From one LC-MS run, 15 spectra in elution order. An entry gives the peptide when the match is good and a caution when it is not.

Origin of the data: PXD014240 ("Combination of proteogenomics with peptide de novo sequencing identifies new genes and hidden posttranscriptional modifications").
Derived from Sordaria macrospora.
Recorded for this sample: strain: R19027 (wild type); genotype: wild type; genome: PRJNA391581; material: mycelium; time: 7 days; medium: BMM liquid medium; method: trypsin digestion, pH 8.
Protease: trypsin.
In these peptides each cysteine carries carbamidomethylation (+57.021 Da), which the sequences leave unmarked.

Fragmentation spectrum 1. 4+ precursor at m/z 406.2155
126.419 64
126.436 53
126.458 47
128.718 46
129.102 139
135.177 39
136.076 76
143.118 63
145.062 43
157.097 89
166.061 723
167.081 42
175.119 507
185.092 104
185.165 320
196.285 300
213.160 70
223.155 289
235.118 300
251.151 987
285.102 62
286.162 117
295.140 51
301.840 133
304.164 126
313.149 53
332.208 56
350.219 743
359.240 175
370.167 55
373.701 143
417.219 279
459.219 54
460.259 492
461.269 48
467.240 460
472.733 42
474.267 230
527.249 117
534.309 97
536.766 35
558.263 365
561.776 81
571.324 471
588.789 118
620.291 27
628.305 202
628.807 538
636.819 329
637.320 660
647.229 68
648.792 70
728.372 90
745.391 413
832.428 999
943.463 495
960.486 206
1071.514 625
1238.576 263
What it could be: unknown

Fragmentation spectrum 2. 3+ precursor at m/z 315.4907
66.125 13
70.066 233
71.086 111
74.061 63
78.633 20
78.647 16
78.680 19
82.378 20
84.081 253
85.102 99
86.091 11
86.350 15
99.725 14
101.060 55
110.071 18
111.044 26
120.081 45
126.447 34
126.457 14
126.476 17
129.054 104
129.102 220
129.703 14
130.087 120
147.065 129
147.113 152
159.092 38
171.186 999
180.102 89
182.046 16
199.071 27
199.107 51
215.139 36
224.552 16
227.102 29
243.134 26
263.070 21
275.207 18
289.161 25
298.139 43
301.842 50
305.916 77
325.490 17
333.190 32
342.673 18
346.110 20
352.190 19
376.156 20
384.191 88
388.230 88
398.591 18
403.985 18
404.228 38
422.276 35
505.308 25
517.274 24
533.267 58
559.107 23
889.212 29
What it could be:
* LM[Oxidation]DM[Oxidation]FKK: 90%
PTMs: oxidation on M2 and oxidation on M4; Calculated monoisotopic mass: 943.4507 Da; Explained intensity: 24%; Stretches of unproven order: L1-M2
Ion assignments: 84.081 (imm(K-NH3)) | 129.102 (y(1)-H2O) | 147.113 (y(1)) | 130.087 (y(1)-NH3) | 74.061 (y(1)(2+)) | 120.081 (imm(F)) | 422.276 (y(3)) | 376.156 (b(3)) | 342.673 (y(5)(2+)) | 275.207 (y(2))

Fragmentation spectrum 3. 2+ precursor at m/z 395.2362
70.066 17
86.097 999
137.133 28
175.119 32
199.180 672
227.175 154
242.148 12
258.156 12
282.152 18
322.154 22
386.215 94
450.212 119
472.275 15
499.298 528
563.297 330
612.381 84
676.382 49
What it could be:
* LIALGM[Oxidation]R: 65%
Ion assignments: 86.097 (imm(L/I)) | 199.180 (a(2)) | 499.298 (y(5)-CH4SO) | 563.297 (y(5)) | 227.175 (b(2)) | 612.381 (y(6)-CH4SO) | 676.382 (y(6)) | 175.119 (y(1)) | 322.154 (y(2)) | 282.152 (y(5)(2+)) | 258.156 (y(2)-CH4SO) | 242.148 (internal-ALG)

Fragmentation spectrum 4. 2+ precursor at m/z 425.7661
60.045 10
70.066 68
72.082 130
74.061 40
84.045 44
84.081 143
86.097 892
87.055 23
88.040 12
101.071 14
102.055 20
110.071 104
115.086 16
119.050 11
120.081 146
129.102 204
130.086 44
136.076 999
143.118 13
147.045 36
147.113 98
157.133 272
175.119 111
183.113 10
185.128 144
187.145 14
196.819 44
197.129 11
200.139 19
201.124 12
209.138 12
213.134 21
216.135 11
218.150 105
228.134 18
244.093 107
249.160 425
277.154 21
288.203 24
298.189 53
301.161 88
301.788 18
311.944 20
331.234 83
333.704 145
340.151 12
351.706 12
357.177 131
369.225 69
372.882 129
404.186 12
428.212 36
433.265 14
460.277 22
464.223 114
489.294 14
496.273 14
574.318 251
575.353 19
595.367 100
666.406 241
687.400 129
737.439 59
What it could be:
* LAAGLHLR: 65%
Ion assignments: 86.097 (imm(L/I)) | 157.133 (a(2)) | 666.406 (y(6)) | 333.704 (y(6)(2+)) | 185.128 (b(2)) | 175.119 (y(1)) | 110.071 (imm(H)) | 595.367 (y(5)) | 369.225 (y(7)(2+)) | 737.439 (y(7)) | 298.189 (y(5)(2+)) | 288.203 (y(2))

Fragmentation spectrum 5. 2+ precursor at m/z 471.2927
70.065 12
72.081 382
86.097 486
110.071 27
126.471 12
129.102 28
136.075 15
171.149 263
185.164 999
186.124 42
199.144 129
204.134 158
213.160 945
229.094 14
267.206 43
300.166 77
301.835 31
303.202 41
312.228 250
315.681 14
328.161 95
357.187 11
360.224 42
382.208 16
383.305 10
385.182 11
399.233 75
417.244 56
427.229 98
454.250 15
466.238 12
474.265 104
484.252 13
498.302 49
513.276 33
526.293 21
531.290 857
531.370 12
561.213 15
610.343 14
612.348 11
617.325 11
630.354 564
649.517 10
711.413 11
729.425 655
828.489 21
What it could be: no confident match

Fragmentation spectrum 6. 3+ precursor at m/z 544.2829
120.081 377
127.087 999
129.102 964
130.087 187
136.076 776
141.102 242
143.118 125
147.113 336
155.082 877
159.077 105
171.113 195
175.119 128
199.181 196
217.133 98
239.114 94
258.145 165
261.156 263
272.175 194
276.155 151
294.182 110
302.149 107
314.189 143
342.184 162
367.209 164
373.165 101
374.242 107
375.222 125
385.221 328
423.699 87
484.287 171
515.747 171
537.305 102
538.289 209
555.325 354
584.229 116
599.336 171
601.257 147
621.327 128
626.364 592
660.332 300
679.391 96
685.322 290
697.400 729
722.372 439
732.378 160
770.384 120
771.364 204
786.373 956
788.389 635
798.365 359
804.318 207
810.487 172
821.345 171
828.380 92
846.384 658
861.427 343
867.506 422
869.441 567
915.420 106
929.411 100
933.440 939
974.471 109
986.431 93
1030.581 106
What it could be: no peptide assigned
A peptide near this m/z would explain some peaks: LGNDSNYGLAAAVHTK [z=3] - 147.113 (y(1)) | 171.113 (b(2)) | 385.221 (y(3)) | 484.287 (y(4)) | 555.325 (y(5)) | 601.257 (b(6)) | 626.364 (y(6)) | 697.400 (y(7)) | 810.487 (y(8)) | 821.345 (b(8)) | 867.506 (y(9))

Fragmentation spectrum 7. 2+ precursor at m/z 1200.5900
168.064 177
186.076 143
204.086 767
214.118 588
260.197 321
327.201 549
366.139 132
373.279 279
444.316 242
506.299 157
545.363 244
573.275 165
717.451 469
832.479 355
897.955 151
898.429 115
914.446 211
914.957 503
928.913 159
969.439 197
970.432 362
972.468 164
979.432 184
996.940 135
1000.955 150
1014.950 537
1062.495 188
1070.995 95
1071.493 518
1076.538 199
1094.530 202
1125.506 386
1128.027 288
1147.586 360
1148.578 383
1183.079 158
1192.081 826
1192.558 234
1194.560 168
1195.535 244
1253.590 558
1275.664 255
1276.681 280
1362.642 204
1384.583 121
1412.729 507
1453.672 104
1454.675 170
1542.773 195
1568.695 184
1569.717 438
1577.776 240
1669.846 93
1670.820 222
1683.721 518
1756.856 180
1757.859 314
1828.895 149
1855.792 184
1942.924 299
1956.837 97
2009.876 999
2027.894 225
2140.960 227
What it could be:
* VNLMDASGAEHKAEDDTATAILK: 99%
PTMs: none; Calculated monoisotopic mass: 2399.1639 Da; Explained intensity: 58%; Stretches of unproven order: V1-N2, G8-E10, T17-A18, L22-K23
Ion assignments: 2009.876 (b(20)-H2O) | 1192.081 (precursor-NH3(2+)) | 214.118 (b(2)) | 1253.590 (b(12)) | 327.201 (b(3)) | 1683.721 (b(16)) | 1412.729 (y(13)) | 717.451 (y(7)) | 1125.506 (b(11)) | 970.432 (b(10)-H2O) | 1147.586 (y(11)) | 832.479 (y(8)) | 260.197 (y(2)) | 1757.859 (y(17) 13C) | 1942.924 (y(19)) | 373.279 (y(3)) | 1275.664 (y(12)) | 545.363 (y(5)) | 444.316 (y(4)) | 2140.960 (b(21)) | 2027.894 (b(20)) | 914.446 (y(18)(2+)) | 1076.538 (y(10)) | 1062.495 (b(21)-NH3(2+)) | 1855.792 (b(18)) | 1568.695 (b(15)) | 1756.856 (y(17)) | 1454.675 (b(14) 13C) | 573.275 (b(5)) | 1453.672 (b(14)) | 1956.837 (b(19)) | 1070.995 (b(21)(2+)) | 1669.846 (y(16))

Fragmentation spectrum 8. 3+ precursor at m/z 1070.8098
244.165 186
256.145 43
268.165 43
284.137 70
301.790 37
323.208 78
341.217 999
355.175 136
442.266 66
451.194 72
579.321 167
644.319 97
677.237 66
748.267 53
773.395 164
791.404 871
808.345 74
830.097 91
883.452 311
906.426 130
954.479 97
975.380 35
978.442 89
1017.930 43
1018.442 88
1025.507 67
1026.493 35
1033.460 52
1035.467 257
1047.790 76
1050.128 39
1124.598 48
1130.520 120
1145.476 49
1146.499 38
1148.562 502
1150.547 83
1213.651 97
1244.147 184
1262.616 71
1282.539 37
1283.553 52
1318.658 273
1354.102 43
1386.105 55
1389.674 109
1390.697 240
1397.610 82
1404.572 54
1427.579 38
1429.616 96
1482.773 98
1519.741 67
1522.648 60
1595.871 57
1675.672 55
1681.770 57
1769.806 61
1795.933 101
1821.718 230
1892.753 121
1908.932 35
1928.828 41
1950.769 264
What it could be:
* APWSM[Oxidation]DDNLVHCSYEAGILEDPDHTPPK: 99%
PTMs: oxidation on M5; Calculated monoisotopic mass: 3209.4070 Da; Explained intensity: 60%; Stretches of unproven order: A1-W3, S4-V10, C12-E15, P22-D23, P27-K28
Ion assignments: 341.217 (y(3)) | 791.404 (y(7)) | 1148.562 (y(10)) | 1318.658 (y(12)) | 1035.467 (y(9)) | 1821.718 (b(15)) | 244.165 (y(2)) | 579.321 (y(5)) | 773.395 (y(7)-H2O) | 355.175 (b(3)) | 906.426 (y(8)) | 1892.753 (b(16)) | 1130.520 (y(20)-H2O(2+)) | 1389.674 (y(13)) | 1018.442 (y(9)-NH3) | 323.208 (y(3)-H2O) | 451.194 (internal-PDHT) | 284.137 (internal-PW) | 442.266 (y(4)) | 1675.672 (b(14)-NH3) | 1033.460 (y(18)(2+)) | 1145.476 (b(10)) | 256.145 (internal-PW-CO) | 1282.539 (b(11)) | 975.380 (b(17)(2+))

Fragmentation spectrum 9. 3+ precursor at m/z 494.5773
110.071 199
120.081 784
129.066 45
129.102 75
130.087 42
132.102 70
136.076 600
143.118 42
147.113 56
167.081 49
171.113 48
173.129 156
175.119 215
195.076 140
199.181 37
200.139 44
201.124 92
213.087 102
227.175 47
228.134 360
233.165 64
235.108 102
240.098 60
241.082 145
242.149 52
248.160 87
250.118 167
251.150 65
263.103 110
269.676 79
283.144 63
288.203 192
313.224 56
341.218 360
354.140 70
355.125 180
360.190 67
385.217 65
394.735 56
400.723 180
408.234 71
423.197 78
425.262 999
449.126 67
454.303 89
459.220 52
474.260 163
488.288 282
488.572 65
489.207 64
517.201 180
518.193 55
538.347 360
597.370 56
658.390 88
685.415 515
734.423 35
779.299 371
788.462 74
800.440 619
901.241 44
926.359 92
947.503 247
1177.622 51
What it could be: unidentified

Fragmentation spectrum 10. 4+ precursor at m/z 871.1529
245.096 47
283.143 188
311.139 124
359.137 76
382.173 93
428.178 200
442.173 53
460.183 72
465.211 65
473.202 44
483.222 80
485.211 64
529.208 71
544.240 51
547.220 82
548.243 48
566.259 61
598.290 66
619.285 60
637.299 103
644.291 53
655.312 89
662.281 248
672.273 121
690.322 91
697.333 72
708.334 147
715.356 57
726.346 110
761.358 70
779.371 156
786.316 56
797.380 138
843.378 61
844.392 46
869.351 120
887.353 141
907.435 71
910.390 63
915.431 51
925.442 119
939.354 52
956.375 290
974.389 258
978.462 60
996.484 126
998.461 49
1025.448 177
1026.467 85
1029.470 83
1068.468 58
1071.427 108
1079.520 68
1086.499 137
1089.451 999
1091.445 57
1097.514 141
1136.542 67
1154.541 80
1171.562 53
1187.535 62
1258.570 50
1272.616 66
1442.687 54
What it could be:
* YFATTAAAQATGPLM[Oxidation]GAATEAGNPIPSGGEPM[Oxidation]NTSP: 90%
PTMs: oxidation on M15 and oxidation on M32; Calculated monoisotopic mass: 3480.5814 Da; Explained intensity: 65%; Stretches of unproven order: Y1-F2, T5-A6, P13-I25, P26-E30, P31-P36
Ion assignments: 1089.451 (y(11)) | 974.389 (y(10)-H2O) | 662.281 (y(6)) | 428.178 (internal-PSGGE) | 283.143 (a(2)) | 1025.448 (y(11)-CH4SO) | 779.371 (b(8)-H2O) | 708.334 (b(7)-H2O) | 1097.514 (b(11)) | 887.353 (y(9)-H2O) | 797.380 (b(8)) | 996.484 (b(10)) | 311.139 (b(2)) | 925.442 (b(9)) | 726.346 (b(7)) | 1071.427 (y(11)-H2O) | 637.299 (b(6)-H2O) | 382.173 (b(3)) | 655.312 (b(6)) | 547.220 (y(5)-H2O) | 1154.541 (b(12)) | 483.222 (b(4)) | 359.137 (internal-PM[Oxidation]N) | 460.183 (internal-PM[Oxidation]NT) | 907.435 (b(9)-H2O) | 1079.520 (b(11)-H2O) | 1136.542 (b(12)-H2O) | 465.211 (b(4)-H2O) | 566.259 (b(5)-H2O) | 978.462 (b(10)-H2O) | 245.096 (internal-PM[Oxidation])

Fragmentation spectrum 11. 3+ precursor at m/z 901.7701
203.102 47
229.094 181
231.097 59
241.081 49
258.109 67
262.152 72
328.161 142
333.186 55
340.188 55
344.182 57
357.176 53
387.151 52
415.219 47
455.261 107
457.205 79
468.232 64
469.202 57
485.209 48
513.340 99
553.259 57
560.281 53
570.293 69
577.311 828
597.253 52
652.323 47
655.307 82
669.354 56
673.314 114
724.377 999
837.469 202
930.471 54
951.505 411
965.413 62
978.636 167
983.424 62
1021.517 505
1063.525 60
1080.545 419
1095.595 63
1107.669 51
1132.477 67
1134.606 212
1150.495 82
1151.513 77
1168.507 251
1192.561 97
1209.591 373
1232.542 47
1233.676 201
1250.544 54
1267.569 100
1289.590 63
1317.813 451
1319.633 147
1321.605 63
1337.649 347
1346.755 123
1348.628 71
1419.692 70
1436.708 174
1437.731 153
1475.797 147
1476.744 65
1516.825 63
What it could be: unassigned

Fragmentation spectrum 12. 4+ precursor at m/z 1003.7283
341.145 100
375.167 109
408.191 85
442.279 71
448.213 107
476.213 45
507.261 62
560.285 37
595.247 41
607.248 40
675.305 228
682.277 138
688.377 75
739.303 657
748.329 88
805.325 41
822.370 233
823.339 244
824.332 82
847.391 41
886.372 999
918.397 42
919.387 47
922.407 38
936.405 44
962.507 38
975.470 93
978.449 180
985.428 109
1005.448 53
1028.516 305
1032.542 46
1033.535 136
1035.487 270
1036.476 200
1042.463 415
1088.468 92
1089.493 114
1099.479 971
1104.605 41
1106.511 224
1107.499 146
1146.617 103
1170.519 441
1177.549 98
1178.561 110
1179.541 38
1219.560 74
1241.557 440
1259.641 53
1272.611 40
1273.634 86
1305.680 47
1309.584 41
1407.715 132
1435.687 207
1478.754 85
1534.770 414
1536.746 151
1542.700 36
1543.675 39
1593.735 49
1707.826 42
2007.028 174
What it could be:
* LGFQNKPDQPFYVPYNTMTDLSTLAAGGVFGSM[Oxidation]GSER: 90%
PTMs: oxidation on M33; Calculated monoisotopic mass: 4010.8819 Da; Explained intensity: 66%; Stretches of unproven order: L1-N5, P7-Q9, P10-Y12, P14-L21, S22-L24, G34-R37
Ion assignments: 886.372 (y(8)) | 1099.479 (y(11)) | 739.303 (y(7)) | 1170.519 (y(12)) | 1241.557 (y(13)) | 1042.463 (y(10)) | 1534.770 (b(13)) | 1028.516 (b(9)) | 1035.487 (y(11)-CH4SO) | 822.370 (y(8)-CH4SO) | 675.305 (y(7)-CH4SO) | 1435.687 (b(12)) | 682.277 (y(6)) | 985.428 (y(9)) | 375.167 (internal-PYN) | 448.213 (y(4)) | 341.145 (internal-PDQ) | 748.329 (internal-PDQPFY) | 408.191 (internal-PFY) | 688.377 (b(6)) | 507.261 (internal-PFYV) | 476.213 (internal-PYNT) | 595.247 (y(5)) | 560.285 (b(5)) | 1542.700 (y(16))

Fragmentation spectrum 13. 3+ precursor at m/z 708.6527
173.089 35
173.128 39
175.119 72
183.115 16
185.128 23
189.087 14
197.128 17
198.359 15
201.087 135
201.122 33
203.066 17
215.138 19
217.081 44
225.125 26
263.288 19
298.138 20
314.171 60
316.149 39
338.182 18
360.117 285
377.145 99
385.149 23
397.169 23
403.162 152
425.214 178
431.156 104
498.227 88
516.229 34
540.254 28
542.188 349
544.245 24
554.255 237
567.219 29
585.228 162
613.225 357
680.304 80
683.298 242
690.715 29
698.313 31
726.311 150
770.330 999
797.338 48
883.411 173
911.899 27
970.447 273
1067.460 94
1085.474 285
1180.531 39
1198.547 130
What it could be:
* LVEALM[Oxidation]DCTTADPHESYR: 45%
Ion assignments: 554.255 (y(4)) | 425.214 (y(3)) | 175.119 (y(1)) | 338.182 (y(2))

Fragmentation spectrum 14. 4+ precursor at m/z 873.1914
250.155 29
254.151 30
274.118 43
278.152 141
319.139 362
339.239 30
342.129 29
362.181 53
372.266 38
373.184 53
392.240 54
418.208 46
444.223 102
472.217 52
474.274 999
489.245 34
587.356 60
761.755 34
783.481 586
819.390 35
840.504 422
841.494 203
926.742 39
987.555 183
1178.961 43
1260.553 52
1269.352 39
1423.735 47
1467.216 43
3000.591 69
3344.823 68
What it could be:
* GNFVAPTLLTDVNHTMTVMTEETFGPVIPVMK: 90%
PTMs: none; Calculated monoisotopic mass: 3488.7394 Da; Explained intensity: 74%; Stretches of unproven order: G1-F3, P6-T23, P26-V27, P29-V30, M31-K32
Ion assignments: 474.274 (y(4)) | 783.481 (y(7)) | 840.504 (y(8)) | 319.139 (b(3)) | 987.555 (y(9)) | 278.152 (y(2)) | 587.356 (y(5)) | 392.240 (y(7)(2+)) | 472.217 (b(5)-NH3) | 418.208 (b(4)) | 489.245 (b(5)) | 254.151 (internal-GPV)

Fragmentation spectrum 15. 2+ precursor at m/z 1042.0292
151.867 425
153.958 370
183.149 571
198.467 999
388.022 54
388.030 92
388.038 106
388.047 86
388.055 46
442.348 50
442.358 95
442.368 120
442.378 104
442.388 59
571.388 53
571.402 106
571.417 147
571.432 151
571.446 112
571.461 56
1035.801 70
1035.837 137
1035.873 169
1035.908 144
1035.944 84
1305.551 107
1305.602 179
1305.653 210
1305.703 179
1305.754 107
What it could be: unknown